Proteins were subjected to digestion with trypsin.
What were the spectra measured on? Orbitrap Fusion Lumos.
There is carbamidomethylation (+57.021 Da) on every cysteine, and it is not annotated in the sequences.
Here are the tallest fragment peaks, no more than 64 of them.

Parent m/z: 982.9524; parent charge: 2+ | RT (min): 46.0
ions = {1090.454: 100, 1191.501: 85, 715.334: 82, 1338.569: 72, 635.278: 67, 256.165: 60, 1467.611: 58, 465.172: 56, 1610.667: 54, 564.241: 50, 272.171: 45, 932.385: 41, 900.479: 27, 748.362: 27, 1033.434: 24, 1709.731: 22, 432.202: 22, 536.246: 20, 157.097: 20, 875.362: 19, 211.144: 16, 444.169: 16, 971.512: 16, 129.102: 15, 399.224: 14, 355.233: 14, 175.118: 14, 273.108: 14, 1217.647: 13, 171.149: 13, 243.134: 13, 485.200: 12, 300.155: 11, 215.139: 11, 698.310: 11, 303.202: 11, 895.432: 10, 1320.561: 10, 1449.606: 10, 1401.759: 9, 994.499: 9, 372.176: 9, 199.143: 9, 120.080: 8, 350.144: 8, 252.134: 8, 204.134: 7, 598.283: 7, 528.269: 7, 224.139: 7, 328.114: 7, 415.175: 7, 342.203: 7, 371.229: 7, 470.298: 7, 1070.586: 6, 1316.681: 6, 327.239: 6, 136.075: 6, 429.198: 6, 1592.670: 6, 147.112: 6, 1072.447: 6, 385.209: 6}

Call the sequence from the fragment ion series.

From precursor m/z 982.9524 and charge 2+, the neutral mass comes to 1963.890 Da.

The y-ion series, read from the C-terminus, with a start of 19.018 (water plus a proton):
y1 175.118: +156.100 = R
y2 272.171: +97.053 = P
y3 432.202: +160.031 = C(+57.02)
y5 715.334: +283.132 = a gap that may be P + W (this step gives no order)
y6 875.362: +160.028 = C(+57.02)
y7 932.385: +57.023 = G
y8 1033.434: +101.049 = T
y9 1090.454: +57.020 = G
y10 1191.501: +101.047 = T
y11 1338.569: +147.068 = F
y12 1467.611: +129.042 = E
y13 1610.667: +143.056 = E(+14.02)
y14 1709.731: +99.064 = V
Intact peptide (MH+) less the final y ion: 255.17 = a gap that may be R + V (this step gives no order)

Series: b; read from: N-terminus; start: a proton (1.007):
b 157.097: +156.090 = a gap that may be R, or G + V (this step gives no order)
b 256.165: +99.068 = V
b 355.233: +99.068 = V

Partial sequence: <gap 156.090>VVE[Methyl]EFTGTGC<gap 283.132>CPR.

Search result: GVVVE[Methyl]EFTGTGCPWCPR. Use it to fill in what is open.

The gap of 156.090 is GV, calculated 156.090.
The gap of 283.132 is PW, calculated 283.132.
The peptide's calculated mass is 1963.892 Da.

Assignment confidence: high, 90%
Peak assignments:
m/z 175.118: y1 +R
m/z 272.171: y2 +P
m/z 432.202: y3 +C
m/z 715.334: y5 +PW
m/z 875.362: y6 +C
m/z 932.385: y7 +G
m/z 1033.434: y8 +T
m/z 1090.454: y9 +G
m/z 1191.501: y10 +T
m/z 1338.569: y11 +F
m/z 1467.611: y12 +E
m/z 1610.667: y13 +E[Methyl]
m/z 1709.731: y14 +V
m/z 157.097: b2 +GV
m/z 256.165: b3 +V
m/z 355.233: b4 +V
m/z 415.175: y3-NH3
m/z 698.310: y5-NH3
m/z 1072.447: y9-H2O
m/z 1320.561: y11-H2O
m/z 1449.606: y12-H2O
m/z 1592.670: y13-H2O
m/z 129.102: a2
m/z 327.239: a4
m/z 171.149: internal VV-CO
m/z 199.143: internal VV
m/z 215.139: internal VE[Methyl]-CO
m/z 243.134: internal VE[Methyl]
m/z 273.108: internal E[Methyl]E
m/z 342.203: internal VVE[Methyl]
m/z 372.176: internal VE[Methyl]E
m/z 444.169: internal CPW
m/z 120.080: imm F